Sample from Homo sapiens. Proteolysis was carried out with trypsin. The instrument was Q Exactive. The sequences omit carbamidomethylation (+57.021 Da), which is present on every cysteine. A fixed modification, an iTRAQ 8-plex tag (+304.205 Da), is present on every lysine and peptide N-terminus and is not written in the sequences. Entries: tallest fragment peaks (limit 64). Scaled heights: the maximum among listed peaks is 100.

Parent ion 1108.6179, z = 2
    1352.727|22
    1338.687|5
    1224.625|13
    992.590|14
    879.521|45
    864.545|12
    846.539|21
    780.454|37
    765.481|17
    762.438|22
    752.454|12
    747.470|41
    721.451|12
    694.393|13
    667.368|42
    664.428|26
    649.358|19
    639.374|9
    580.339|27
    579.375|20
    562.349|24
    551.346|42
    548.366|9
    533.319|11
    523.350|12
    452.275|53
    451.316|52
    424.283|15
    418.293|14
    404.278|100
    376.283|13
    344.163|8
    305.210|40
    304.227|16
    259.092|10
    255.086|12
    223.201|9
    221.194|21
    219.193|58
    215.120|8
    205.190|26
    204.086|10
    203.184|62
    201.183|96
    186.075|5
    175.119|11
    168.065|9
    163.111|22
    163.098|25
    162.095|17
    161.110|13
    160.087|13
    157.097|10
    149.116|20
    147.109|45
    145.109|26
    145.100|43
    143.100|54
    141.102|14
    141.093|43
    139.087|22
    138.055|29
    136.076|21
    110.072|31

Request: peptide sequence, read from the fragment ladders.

The precursor at m/z 1108.6179 with charge 2+ has a neutral mass of 2215.221 Da.

y series, C-terminal residue first, counted from water plus a proton (19.018):
y1 451.316: +432.298 = K(+304.21)
y2 579.375: +128.059 = Q
y3 694.393: +115.018 = D
y 1224.625: +530.232 = a stretch of undetermined residues
Subtracting the last y ion from MH+: 991.60 = a stretch of undetermined residues

b ladder, read from the N-terminal end, beginning with a proton (1.007):
b1 452.275: +451.268 = F with the terminal +304.21
b2 580.339: +128.064 = Q
b3 667.368: +87.029 = S
b4 780.454: +113.086 = L/I
b5 879.521: +99.067 = V
b6 992.590: +113.069 = L/I

Combined: FQSLVL<530.232>DQK. These steps give only the mass of each gap. Any L could be I.

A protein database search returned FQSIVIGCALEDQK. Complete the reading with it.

530.232: GC(+57.02)ALE, 530.216 by calculation
Peptide mass: 2215.213 Da (calculated).

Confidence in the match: near certain
Ions assigned: {"whole tag": 305.210, "a1": 424.283, "y1": 451.316, "b1": 452.275, "y2-NH3": 562.349, "y2": 579.375, "b2": 580.339, "a3": 639.374, "b3-H2O": 649.358, "b3": 667.368, "y3": 694.393, "a4": 752.454, "b4-H2O": 762.438, "b4": 780.454, "b5": 879.521, "b6": 992.590, "y8": 1224.625}